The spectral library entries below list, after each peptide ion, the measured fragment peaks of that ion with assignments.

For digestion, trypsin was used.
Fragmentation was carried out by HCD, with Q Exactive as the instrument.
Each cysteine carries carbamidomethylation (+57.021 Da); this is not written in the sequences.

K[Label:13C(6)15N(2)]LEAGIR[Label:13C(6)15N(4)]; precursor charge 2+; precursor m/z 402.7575
101.072	4;
102.055	6 immonium E;
104.053	5;
108.106	3;
108.119	7;
110.072	10;
120.082	11;
120.095	4;
122.085	3;
129.103	11;
130.086	4;
131.119	2;
136.076	12;
137.105	4;
137.117	100;
140.071	2;
143.118	9;
147.113	6;
155.128	5;
157.134	3;
159.112	3;
160.043	4;
167.093	7;
167.106	5;
173.129	2;
175.119	7;
178.053	3;
183.114	3;
183.150	3;
185.128	25 y1;
189.088	3;
201.124	3;
204.182	10;
205.181	3;
210.026	6;
215.140	3;
232.193	3 b2-H2O;
234.961	2;
242.150	3 AGI internal;
243.134	3;
250.201	3 b2;
256.960	3;
258.111	2 EAG internal;
298.213	3 y2;
337.209	3;
355.234	5 y3;
383.865	13;
393.746	9;
408.248	3;
409.244	4 y4-NH3;
426.270	22 y4;
463.204	9;
487.248	3;
537.303	6 y5-H2O;
544.315	2;
547.307	2;
554.312	6;
555.314	46 y5;
565.370	3;
667.393	3;
668.398	47 y6;
679.383	6;
731.317	4;
788.341	3
Est. probability: 0.99